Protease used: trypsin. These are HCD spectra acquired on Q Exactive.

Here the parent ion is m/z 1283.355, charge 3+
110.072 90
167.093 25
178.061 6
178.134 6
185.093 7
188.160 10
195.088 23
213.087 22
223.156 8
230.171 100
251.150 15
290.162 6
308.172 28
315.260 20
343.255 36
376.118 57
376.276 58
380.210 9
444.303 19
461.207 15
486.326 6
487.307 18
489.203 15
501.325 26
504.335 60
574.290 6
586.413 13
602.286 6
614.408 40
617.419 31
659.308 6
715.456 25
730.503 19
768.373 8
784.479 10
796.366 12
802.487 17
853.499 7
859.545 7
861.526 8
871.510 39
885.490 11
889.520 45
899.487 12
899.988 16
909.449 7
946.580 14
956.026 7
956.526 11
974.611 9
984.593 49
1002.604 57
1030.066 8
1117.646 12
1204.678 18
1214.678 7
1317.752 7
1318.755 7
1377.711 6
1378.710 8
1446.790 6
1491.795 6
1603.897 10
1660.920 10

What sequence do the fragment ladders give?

The neutral mass of the precursor (m/z 1283.355, 3+) is 3847.043 Da.

y ladder (C-terminus first), start = water + proton (19.018):
y1 376.276: +357.258 = K(+229.16)
y2 504.335: +128.059 = Q
y3 617.419: +113.084 = L/I
y4 730.503: +113.084 = L/I
y5 859.545: +129.042 = E
y6 946.580: +87.035 = S
y8 1117.646: +171.066 = a gap (could be G + N, in either order)
y9 1204.678: +87.032 = S
y10 1317.752: +113.074 = L/I
y11 1446.790: +129.038 = E
Taking the last y ion from MH+ leaves 2401.26 = a gap that this step does not resolve

b ions: N-terminus first, starting mass one proton (1.007):
b1 343.255: +342.248 = L/I with the terminal +229.16
b2 444.303: +101.048 = T
b3 501.325: +57.022 = G
b4 614.408: +113.083 = L/I
b5 715.456: +101.048 = T
b6 802.487: +87.031 = S
b7 889.520: +87.033 = S
b8 1002.604: +113.084 = L/I
b10 1214.678: +212.074 = a gap (could be D + P, in either order)
b11 1377.711: +163.033 = M(+31.99)
b13 1603.897: +226.186 = perhaps L/I + L/I

The complement of y 1446.790 lies 798.37 from b 1603.897: a gap that this step does not resolve

Sequence with mass gaps: (+229.16)-LTGLTSSL[gap 212.074]M(+31.99)[gap 226.186][gap 798.37]ELS[gap 171.066]SELLQK(+229.16). Any L could be I.

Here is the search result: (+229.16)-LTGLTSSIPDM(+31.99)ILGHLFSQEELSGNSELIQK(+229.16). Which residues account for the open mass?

PD accounts for the 212.074 gap (calc. 212.080).
IL accounts for the 226.186 gap (calc. 226.168).
GHLFSQE accounts for the 798.37 gap (calc. 798.366).
GN accounts for the 171.066 gap (calc. 171.064).
Total: 3847.033 Da calculated, 3847.043 Da from the precursor.

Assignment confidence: 90%
Explained peaks: 230.17 cleaved tag, 110.07 imm H, 504.34 y2, 376.28 y1, 1002.60 b8, 376.12 int PDM(+31.99), 984.59 b8-H2O, 889.52 b7, 614.41 b4, 871.51 b7-H2O, 343.26 b1, 617.42 y3, 308.17 int LGH, 501.33 b3, 167.09 int GH-CO, 715.46 b5, 195.09 int GH, 213.09 int PD, 315.26 a1, 730.50 y4, 444.30 b2, 1204.68 y9, 487.31 y2-NH3, 802.49 b6, 899.99 b15++ isotope, 251.15 int HL, 489.20 int IPDM(+31.99), 946.58 y6, 586.41 a4, 899.49 b15++, 1117.65 y8, 956.53 b16++ isotope, 784.48 b6-H2O, 1603.90 b13, 974.61 a8, 1378.71 b11 isotope, 223.16 int HL-CO, 861.53 a7, 185.09 int PD-CO, 1214.68 b10, 1318.76 y10 isotope, 956.03 b16++, 859.55 y5, 1317.75 y10, 602.29 int PDM(+31.99)IL, 1446.79 y11, 486.33 y2-H2O, 659.31 int PDM(+31.99)ILG, 1377.71 b11